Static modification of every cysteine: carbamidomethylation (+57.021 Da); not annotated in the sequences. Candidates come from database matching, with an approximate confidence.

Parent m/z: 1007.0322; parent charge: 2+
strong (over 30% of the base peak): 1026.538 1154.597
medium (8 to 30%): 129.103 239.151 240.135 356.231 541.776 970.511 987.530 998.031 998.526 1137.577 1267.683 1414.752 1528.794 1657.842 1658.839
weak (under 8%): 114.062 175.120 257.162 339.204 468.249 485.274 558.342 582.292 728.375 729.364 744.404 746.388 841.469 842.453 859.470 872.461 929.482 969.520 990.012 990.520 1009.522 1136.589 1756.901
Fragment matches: 175.120 y1; 558.342 y5; 744.404 y7; 872.461 y9; 929.482 y10; 1026.538 y11; 1154.597 y12; 1267.683 y13; 1414.752 y14; 1528.794 y15; 1657.842 y16; 1756.901 y17; 257.162 b2; 356.231 b3; 485.274 b4; 746.388 b6; 859.470 b7; 987.530 b8; 728.375 b14(2+); 1136.589 y12-H2O; 1137.577 y12-NH3; 239.151 b2-H2O; 240.135 b2-NH3; 339.204 b3-NH3; 468.249 b4-NH3; 582.292 b5-NH3; 729.364 b6-NH3; 841.469 b7-H2O; 842.453 b7-NH3; 969.520 b8-H2O; 970.511 b8-NH3; 998.031 p-H2O(2+); 998.526 p-NH3(2+); 1658.839 y16 iso1
Best hit: QKVENFIQPGGAGEALQAR
Est. probability: 0.99
Mods: none | Calculated monoisotopic mass: 2012.0439 Da | Precursor mass error: +2.9 ppm | Protein: Carnitine O-acetyltransferase, mitochondrial (CAT2, Q5AMQ5) | Protein positions: 79-97 | Precursor neutral mass: 2012.050 Da | Residues the ladder does not order: Q1-K2, G11-A12, G13-E14, A15-A18

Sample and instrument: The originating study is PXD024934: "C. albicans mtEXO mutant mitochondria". The biological source of the sample is Candida albicans. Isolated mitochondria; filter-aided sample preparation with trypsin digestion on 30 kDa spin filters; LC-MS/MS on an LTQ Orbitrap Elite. The sample: material: isolated mitochondria; extract: FASP trypsin digest. Digested with trypsin. Instrument: LTQ Orbitrap Elite, HCD.